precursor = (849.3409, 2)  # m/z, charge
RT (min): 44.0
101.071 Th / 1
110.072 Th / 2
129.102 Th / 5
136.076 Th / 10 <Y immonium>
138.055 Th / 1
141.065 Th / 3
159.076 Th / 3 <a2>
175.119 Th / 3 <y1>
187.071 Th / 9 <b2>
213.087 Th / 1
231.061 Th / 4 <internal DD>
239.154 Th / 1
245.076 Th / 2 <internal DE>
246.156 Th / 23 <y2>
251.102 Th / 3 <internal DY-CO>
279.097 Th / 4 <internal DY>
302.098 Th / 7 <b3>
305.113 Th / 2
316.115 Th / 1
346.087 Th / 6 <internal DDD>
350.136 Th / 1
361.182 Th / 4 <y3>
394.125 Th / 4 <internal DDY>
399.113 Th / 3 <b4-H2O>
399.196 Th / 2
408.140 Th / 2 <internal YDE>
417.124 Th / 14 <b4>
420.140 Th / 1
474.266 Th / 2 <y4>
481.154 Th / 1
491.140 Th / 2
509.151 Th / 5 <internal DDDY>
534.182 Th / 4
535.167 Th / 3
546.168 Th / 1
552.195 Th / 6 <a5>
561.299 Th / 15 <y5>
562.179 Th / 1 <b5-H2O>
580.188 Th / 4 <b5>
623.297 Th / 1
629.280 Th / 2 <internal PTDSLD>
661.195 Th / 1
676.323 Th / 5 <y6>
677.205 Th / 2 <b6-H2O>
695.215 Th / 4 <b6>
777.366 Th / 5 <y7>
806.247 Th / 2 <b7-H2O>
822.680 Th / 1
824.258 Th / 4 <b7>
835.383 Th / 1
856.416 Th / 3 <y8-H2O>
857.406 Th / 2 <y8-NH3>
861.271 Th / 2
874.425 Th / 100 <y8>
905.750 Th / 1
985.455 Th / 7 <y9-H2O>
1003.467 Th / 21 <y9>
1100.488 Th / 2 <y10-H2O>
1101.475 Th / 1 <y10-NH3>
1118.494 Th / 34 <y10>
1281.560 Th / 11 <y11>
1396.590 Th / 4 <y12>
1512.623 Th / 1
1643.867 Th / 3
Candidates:
  ADDDYDEPTDSLDAR	firm
PTMs: none | Calculated mass: 1696.6700 Da | Share of listed intensity explained: 88% | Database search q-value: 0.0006 | Residues whose order the peaks leave open: A1-D2

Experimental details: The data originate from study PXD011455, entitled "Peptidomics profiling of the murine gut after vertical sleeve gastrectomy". organism=Mus musculus. Experimental condition: extract: 80% acetonitrile supernatant, HLB solid phase extraction, reduced and alkylated peptides. The analysis was done without digesting the sample with a protease. Measurements were performed with Q Exactive as the instrument.